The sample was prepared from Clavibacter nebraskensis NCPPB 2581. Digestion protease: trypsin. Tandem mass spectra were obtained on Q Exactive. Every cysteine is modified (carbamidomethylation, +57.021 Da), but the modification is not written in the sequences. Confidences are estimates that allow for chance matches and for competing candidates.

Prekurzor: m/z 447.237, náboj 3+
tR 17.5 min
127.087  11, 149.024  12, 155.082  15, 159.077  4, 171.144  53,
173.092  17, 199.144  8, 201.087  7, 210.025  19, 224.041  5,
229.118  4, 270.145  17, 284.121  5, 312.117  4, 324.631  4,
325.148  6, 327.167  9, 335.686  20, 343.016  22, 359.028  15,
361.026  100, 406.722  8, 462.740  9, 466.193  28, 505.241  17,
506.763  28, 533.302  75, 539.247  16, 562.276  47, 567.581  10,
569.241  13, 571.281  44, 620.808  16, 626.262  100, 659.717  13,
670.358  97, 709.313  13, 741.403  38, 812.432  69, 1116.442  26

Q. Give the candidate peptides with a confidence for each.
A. VVEAEAAHGTVTR
Assignment confidence: high, 99%
Alternatives: none close

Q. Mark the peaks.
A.
ion	m/z
y5	533.302
y6	670.358
y6^2	335.686
y7	741.403
y8	812.432
y8^2	406.722
y10^2	506.763
y11^2	571.281
y12^2	620.808
b2	199.144
y6-NH3^2	327.167
y9-NH3^2	462.740
y11-H2O^2	562.276
internal GT	159.077
internal EA-CO	173.092
internal EA	201.087
internal VE	229.118

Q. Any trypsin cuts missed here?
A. No missed cleavages.

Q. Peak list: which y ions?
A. y5, y6, y7, y8, y10, y11 and y12.

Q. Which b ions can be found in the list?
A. b2.

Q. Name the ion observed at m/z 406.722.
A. Peak m/z 406.722 -> y8^2: the last 8 residues (AAHGTVTR), charge 2+.